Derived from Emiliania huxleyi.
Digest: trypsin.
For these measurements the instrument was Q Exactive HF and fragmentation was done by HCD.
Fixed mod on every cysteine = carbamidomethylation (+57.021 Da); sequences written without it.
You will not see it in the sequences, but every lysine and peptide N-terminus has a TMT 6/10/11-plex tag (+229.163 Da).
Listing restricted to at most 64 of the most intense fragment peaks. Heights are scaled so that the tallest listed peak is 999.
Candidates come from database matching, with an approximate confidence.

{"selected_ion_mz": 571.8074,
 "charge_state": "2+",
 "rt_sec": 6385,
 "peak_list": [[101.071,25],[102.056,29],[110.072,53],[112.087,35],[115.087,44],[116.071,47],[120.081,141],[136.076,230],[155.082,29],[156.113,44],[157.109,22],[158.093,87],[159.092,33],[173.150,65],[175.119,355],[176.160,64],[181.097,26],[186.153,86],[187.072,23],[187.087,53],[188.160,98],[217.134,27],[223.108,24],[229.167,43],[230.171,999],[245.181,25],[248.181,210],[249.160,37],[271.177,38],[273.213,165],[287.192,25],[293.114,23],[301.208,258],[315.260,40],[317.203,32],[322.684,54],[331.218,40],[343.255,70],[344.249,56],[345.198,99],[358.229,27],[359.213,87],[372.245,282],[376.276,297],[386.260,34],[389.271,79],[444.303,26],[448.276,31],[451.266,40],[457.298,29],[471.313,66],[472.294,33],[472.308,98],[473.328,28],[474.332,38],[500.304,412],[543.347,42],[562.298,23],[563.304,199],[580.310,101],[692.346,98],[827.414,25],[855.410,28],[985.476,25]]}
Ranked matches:
- AFDEYIR (0.50)
- AFDEYLR (0.50)
The sequence fits with Ile and with Leu.
Peaks accounted for for the leading candidate:
ion	m/z
imm(E)	102.06
imm(R-NH3)	112.09
imm(F)	120.08
imm(Y)	136.08
y1-H2O	157.11
y1-NH3	158.09
y1	175.12
intact tag	230.17
y2-NH3	271.18
a1	273.21
b1	301.21
b2	448.28
y3	451.27
y4-H2O	562.30
b3	563.30
y4	580.31
b4	692.35
a5	827.41
b5	855.41